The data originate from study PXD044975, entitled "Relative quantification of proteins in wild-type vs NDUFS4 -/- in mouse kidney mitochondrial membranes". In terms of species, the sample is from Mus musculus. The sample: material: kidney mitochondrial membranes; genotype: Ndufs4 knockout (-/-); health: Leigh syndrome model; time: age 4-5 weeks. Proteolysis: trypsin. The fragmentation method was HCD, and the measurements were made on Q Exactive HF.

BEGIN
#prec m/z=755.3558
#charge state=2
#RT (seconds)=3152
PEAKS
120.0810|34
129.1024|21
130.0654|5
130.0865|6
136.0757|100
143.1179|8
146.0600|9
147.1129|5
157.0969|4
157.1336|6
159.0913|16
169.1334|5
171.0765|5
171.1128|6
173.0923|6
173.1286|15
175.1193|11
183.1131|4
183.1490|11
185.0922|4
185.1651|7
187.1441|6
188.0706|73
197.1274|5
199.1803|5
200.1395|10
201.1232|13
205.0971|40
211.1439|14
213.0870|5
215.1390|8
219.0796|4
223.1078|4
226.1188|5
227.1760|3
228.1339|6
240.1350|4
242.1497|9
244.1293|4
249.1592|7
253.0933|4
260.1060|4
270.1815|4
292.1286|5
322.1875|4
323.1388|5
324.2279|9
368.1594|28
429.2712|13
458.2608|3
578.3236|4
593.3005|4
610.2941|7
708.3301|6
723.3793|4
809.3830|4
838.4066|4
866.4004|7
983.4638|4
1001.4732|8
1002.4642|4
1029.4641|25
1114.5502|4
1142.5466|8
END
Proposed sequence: GLAVDHDTGYIYW 0.99
Molecular formula: C71H96N16O21 | Calculated monoisotopic mass: 1508.6936 Da | Precursor error: +2.3 ppm | Matched intensity: 40% | Backbone bonds with an ion: 9 of 12 | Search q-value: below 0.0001 | Protein match: Low-density lipoprotein receptor-related protein 2 (Lrp2, A2ARV4) | Position in protein: 2239-2251 | Organism: Mus musculus | Measured neutral mass: 1508.697 Da | Residues whose order the peaks leave open: G1-L2, V4-H6
Interpreted peaks: y(1) (205.0971) | y(2) (368.1594) | b(2) (171.1128) | b(3) (242.1497) | b(6) (593.3005) | b(7) (708.3301) | b(8) (809.3830) | b(9) (866.4004) | b(10) (1029.4641) | b(11) (1142.5466) | a(2) (143.1179) | a(9) (838.4066) | a(10) (1001.4732) | a(11) (1114.5502) | Imm-Y (136.0757) | Imm-W (159.0913)